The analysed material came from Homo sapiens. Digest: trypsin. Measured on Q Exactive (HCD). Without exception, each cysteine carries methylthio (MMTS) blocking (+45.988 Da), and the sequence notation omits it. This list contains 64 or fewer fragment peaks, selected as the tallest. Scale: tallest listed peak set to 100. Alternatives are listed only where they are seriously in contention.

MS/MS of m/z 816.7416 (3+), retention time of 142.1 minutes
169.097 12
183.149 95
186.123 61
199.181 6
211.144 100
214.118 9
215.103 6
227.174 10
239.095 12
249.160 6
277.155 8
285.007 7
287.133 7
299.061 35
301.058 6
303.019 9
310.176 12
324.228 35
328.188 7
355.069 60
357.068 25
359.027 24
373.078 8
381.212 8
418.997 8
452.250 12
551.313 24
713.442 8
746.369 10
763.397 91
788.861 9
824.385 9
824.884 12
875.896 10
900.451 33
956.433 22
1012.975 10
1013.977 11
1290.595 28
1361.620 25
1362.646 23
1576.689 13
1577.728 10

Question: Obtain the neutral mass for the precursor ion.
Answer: 2447.203 Da, obtained as 3 × (m/z − 1.00728).

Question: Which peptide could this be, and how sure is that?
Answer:
* NVPILYTASQACLQHPDVAAYK | high, 99%

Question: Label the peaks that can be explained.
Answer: {"y2": 310.176, "y3": 381.212, "y4": 452.250, "y5": 551.313, "y7": 763.397, "y8": 900.451, "y11": 1290.595, "y12": 1361.620, "y14(2+)": 788.861, "y15(2+)": 824.385, "y17(2+)": 956.433, "y18(2+)": 1012.975, "b2": 214.118, "y7-NH3": 746.369, "a2": 186.123, "internal ASQ": 287.133, "internal PIL": 324.228, "y15(2+) 13C": 824.884}

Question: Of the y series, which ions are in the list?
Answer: y2, y3, y4, y5, y7, y8, y11, y12, y14, y15, y17 and y18.